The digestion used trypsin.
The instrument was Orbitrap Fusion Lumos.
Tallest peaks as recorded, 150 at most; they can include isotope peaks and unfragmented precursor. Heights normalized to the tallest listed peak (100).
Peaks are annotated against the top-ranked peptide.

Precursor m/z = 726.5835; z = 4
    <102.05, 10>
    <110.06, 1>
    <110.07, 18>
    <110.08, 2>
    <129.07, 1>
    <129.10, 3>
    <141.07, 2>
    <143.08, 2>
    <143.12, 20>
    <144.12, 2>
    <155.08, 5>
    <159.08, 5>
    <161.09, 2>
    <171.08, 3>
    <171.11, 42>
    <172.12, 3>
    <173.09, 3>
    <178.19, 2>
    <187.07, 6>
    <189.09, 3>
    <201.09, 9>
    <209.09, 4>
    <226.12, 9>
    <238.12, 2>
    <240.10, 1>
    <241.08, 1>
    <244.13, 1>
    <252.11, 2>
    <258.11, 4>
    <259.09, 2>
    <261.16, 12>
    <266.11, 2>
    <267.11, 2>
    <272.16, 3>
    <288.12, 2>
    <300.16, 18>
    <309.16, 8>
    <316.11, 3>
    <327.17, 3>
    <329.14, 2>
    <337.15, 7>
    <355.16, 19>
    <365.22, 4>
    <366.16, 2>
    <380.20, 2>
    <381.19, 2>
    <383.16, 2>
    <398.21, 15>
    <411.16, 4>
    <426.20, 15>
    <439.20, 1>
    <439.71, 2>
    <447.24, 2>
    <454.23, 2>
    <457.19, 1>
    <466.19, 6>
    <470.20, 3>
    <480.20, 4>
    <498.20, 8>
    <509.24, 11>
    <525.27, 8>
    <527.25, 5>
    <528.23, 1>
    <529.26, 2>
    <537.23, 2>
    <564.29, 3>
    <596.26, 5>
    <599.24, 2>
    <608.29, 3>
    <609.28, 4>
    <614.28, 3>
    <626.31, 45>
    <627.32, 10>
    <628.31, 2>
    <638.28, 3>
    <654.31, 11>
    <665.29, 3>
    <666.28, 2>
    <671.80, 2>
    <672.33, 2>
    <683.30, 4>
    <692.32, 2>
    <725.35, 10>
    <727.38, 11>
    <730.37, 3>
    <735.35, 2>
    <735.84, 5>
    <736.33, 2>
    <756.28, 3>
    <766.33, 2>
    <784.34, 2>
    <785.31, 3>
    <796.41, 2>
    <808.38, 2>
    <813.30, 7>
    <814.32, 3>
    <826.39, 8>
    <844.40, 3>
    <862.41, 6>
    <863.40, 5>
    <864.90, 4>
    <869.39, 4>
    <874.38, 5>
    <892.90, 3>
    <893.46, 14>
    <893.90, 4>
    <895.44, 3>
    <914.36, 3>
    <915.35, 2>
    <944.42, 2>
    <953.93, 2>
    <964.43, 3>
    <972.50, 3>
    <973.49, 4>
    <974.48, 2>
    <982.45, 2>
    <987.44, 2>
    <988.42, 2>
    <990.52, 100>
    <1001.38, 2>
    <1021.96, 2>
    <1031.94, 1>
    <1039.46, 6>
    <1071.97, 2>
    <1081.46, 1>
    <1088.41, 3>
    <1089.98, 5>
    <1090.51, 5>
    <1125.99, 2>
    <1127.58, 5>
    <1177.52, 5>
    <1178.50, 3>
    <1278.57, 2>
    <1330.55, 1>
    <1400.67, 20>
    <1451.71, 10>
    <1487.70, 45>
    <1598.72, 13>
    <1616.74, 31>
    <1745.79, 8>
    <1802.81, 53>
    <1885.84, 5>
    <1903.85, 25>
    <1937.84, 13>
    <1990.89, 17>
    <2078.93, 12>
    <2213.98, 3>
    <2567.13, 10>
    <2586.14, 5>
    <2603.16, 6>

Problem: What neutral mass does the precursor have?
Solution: Neutral mass = 4 × (m/z − 1.00728) = 2902.305 Da.

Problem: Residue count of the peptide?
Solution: Peptide length = 29 residues.

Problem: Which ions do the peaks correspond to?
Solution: 261.16 is y2 +NK; 398.21 is y3 +H; 626.31 is y5 +PM; 796.41 is y7 +AV; 893.46 is y8 +P; 447.24 is y8++; 990.52 is y9 +P; 1127.58 is y10 +H; 564.29 is y10++; 672.33 is y12++ +SE; 1400.67 is y13 +G; 1487.70 is y14 +S; 1616.74 is y15 +E; 1745.79 is y16 +E; 1802.81 is y17 +G; 1903.85 is y18 +T; 1990.89 is y19 +S; 1039.46 is y20++ +S; 171.11 is b2 +VA; 300.16 is b3 +E; 454.23 is b5 +PG; 525.27 is b6 +A; 654.31 is b7 +E; 826.39 is b9 +AT; 1089.98 is b23++; 129.10 is y1-H2O; 244.13 is y2-NH3; 380.20 is y3-H2O; 381.19 is y3-NH3; 609.28 is y5-NH3; 973.49 is y9-NH3; 692.32 is y13-NH3++; 735.35 is y14-H2O++; 735.84 is y14-NH3++; 892.90 is y17-H2O++; 1885.84 is y18-H2O; 987.44 is y19-NH3++; 2586.14 is y26-H2O; 808.38 is b9-H2O; 982.45 is b11-H2O; 143.12 is a2; 272.16 is a3; 129.07 is int GA; 141.07 is int TG-H2O; 155.08 is int PG; 159.08 is int TG; 161.09 is int TS-CO; 171.08 is int TS-H2O; 173.09 is int AT; 187.07 is int GE; 189.09 is int TS; 201.09 is int AE; 226.12 is int PGA; 240.10 is int GAE-H2O; 241.08 is int EE-H2O; 252.11 is int HN; 258.11 is int GAE; 259.09 is int EE; 267.11 is int EH; 288.12 is int TGE; 316.11 is int GEE; 329.14 is int GAEA; 355.16 is int AEPG; 365.22 is int PPAV; 366.16 is int PMH; 411.16 is int GSEH; 426.20 is int PGAEA; 480.20 is int PMHN; 527.25 is int PGAEAT; 102.05 is immonium E; 110.07 is immonium H; 144.12 is a2 iso1; 172.12 is b2 iso1

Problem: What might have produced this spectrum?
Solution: VAEPGAEATSSTGEESGSEHPPAVPMHNK, probability 99%

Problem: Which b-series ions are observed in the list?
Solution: b2, b3, b5, b6, b7, b9 and b23.

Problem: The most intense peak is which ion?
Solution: For m/z 990.52, the assignment is y9: the last 9 residues (PPAVPMHNK), charge 1+.